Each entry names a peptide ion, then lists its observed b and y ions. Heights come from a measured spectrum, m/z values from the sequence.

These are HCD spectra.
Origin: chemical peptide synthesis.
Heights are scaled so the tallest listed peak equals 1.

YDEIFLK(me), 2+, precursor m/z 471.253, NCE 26
778.435[1.00] = y6
668.293[0.01] = b5
663.408[0.89] = y5
534.365[0.29] = y4
521.224[0.02] = b4
421.281[0.35] = y3
408.140[0.16] = b3
279.098[0.42] = b2
274.213[0.11] = y2
161.128[0.15] = y1

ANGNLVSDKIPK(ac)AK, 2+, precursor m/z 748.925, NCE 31
1140.699[0.05] = y10
1109.595[0.12] = b11
1027.615[0.30] = y9
1012.542[0.16] = b10
928.546[0.52] = y8
841.514[0.05] = y7
726.487[0.08] = y6
656.385[0.13] = y12(2+)
627.874[0.04] = y11(2+)
598.392[0.11] = y5
570.853[0.04] = y10(2+)
485.308[1.00] = y4
470.236[0.13] = b5
464.777[0.04] = y8(2+)
357.152[0.11] = b4
243.109[0.02] = b3
218.150[0.09] = y2
186.087[0.05] = b2
147.113[0.29] = y1

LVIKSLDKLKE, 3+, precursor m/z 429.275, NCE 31
960.572[0.23] = y8
897.577[0.05] = b8
832.477[0.84] = y7
745.445[0.13] = y6
632.361[0.15] = y5
586.866[0.56] = y10(2+)
537.332[1.00] = y9(2+)
517.334[0.14] = y4
480.790[0.79] = y8(2+)
416.742[0.03] = y7(2+)
389.239[0.08] = y3
276.155[0.28] = y2
259.171[0.02] = y4(2+)
213.160[0.47] = b2
148.060[0.53] = y1

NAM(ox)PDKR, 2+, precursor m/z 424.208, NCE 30
733.366[0.04] = y6
662.329[0.27] = y5
515.294[1.00] = y4
418.241[0.04] = y3
367.187[0.17] = y6(2+)
333.123[0.22] = b3
331.668[0.20] = y5(2+)
303.214[0.96] = y2
258.150[0.07] = y4(2+)
186.087[0.25] = b2
175.119[0.17] = y1

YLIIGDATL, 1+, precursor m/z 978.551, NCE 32
847.456[0.02] = b8
746.408[0.03] = b7
702.403[0.02] = y7
675.371[0.03] = b6
589.319[0.09] = y6
503.323[0.03] = b4
476.235[0.02] = y5
390.239[0.46] = b3
304.187[0.01] = y3
277.155[1.00] = b2
233.150[0.07] = y2

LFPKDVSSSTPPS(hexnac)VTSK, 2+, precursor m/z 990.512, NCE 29
1494.717[0.12] = y13
1280.622[0.18] = y11
1193.590[0.15] = y10
1062.547[0.80] = b10
918.478[1.00] = y7
874.467[0.12] = b8
860.436[0.81] = y15(2+)
700.403[0.61] = b6
601.334[0.36] = b5
434.261[0.11] = y4
335.193[0.67] = y3
261.160[0.50] = b2
234.145[0.17] = y2

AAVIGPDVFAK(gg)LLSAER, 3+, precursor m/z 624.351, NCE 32
1516.812[0.04] = y13
1362.738[0.07] = y11
1247.711[0.13] = y10
1183.647[0.02] = b11
1148.642[0.92] = y9
1001.574[0.72] = y8
941.509[0.02] = b10
930.537[0.45] = y7
870.472[0.03] = b9
864.986[0.07] = y15(2+)
815.452[0.54] = y14(2+)
758.910[1.00] = y13(2+)
730.399[0.62] = y12(2+)
723.404[0.02] = b8
688.399[0.57] = y6
681.872[0.03] = y11(2+)
624.359[0.09] = y10(2+)
575.315[0.68] = y5
574.825[0.08] = y9(2+)
501.291[0.04] = y8(2+)
465.772[0.07] = y7(2+)
462.231[0.86] = y4
412.255[0.04] = b5
375.199[0.20] = y3
355.234[0.07] = b4
304.162[0.07] = y2
242.150[0.91] = b3
175.119[0.13] = y1
143.081[0.32] = b2